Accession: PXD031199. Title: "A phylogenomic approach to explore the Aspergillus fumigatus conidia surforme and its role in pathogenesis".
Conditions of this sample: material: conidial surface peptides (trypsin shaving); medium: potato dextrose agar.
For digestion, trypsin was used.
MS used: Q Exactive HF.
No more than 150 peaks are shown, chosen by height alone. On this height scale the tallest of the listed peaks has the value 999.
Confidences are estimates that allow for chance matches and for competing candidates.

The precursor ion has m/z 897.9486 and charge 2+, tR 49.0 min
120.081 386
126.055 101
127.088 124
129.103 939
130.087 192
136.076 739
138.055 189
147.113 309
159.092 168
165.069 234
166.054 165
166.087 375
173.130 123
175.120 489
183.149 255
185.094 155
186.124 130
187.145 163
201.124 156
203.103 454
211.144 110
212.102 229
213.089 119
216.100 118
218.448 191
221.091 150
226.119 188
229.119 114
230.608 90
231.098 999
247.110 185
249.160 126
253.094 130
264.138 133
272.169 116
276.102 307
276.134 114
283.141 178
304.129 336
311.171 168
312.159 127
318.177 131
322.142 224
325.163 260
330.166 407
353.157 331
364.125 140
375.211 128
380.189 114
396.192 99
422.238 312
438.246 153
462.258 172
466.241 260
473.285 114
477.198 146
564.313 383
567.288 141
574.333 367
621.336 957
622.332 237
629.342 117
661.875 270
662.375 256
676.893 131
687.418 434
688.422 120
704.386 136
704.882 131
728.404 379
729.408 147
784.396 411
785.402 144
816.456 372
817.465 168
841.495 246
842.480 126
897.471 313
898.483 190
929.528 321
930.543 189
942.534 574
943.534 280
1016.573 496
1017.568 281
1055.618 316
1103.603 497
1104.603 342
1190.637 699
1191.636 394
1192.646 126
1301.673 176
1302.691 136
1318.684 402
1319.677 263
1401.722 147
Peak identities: y1 (175.120), y4 (473.285), y5 (574.333), y6 (687.418), y7 (816.456), y8 (929.528), y9 (1016.573), y10 (1103.603), y11 (1190.637), y12 (1318.684), b2 (231.098), b3 (330.166), b4 (477.198), y12-NH3 (1301.673), b2-H2O (213.089), b3-H2O (312.159), a2 (203.103), y6 13C (688.422), y7 13C (817.465), y9 13C (1017.568), y10 13C (1104.603), y11 13C (1191.636), y11 13C2 (1192.646), y12 13C (1319.677)
Candidates:
  TEVM[Oxidation]QSSSLELTNALR: 99%
PTMs: oxidation on M4
Precursor mass error: -0.2 ppm
Matched intensity: 33%
Bond coverage: 12 of 15
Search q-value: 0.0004
From protein: Uncharacterized protein (AFUB_080030, B0YB04)
Observed mass: 1793.883 Da
Stretches of unproven order: T1-E2, N13-L15